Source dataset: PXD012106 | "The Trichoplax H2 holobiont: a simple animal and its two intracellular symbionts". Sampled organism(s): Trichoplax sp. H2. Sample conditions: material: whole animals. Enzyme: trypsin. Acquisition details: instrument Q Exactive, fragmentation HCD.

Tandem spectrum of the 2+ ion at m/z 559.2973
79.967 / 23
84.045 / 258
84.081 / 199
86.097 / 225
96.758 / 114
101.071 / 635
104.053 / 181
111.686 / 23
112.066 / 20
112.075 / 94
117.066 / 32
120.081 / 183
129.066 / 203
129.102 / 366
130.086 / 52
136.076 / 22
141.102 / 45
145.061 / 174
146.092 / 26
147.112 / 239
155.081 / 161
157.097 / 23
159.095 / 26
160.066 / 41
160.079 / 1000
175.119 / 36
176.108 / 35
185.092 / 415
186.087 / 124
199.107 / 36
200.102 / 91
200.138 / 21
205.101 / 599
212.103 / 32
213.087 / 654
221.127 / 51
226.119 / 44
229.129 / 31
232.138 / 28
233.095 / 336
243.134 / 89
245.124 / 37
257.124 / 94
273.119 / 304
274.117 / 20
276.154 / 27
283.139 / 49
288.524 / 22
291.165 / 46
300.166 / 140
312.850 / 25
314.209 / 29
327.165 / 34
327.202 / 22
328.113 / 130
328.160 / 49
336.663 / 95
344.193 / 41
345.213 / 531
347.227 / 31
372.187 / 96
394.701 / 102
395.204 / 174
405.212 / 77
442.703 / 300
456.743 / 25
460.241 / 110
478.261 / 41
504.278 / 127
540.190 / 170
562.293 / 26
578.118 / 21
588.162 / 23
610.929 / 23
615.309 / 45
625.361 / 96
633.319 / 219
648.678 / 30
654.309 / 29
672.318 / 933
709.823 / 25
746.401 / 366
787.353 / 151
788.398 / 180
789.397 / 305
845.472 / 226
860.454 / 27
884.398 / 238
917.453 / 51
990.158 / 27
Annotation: immonium Q at 101.071 | y1-H2O at 129.102 | y7 at 746.401 | b3 at 273.119 | immonium E-H2O at 84.045 | y1 at 147.112 | y8 at 845.472 | immonium L/I at 86.097 | y6 at 633.319 | immonium K-NH3 at 84.081 | b2 at 145.061 | y5 at 504.278 | b4 at 372.187 | y4 at 405.212 | y1-NH3 at 130.086 | y3 at 291.165 | y6-H2O at 615.309 | y9-H2O++ at 478.261 | a4 at 344.193 | a3 at 245.124 | a2 at 117.066
Plausible peptides:
* SGQVLEVNGSK | 0.99
Mods: none | Molecular formula: C46H80N14O18 | Calculated mass: 1116.5775 Da | Mass error: +2.3 ppm | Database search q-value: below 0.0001 | Protein: Vacuolar proton pump subunit B (TRIADDRAFT_32492, B3SAY3) | Precursor neutral mass: 1116.580 Da
Further peaks fit a co-eluting peptide: MTPDPDDPTK, 2+, precursor 558.75. Ions: b2 at 233.095 | y3 at 345.213 | y4 at 460.241 | y6 at 672.318 | y8 at 884.398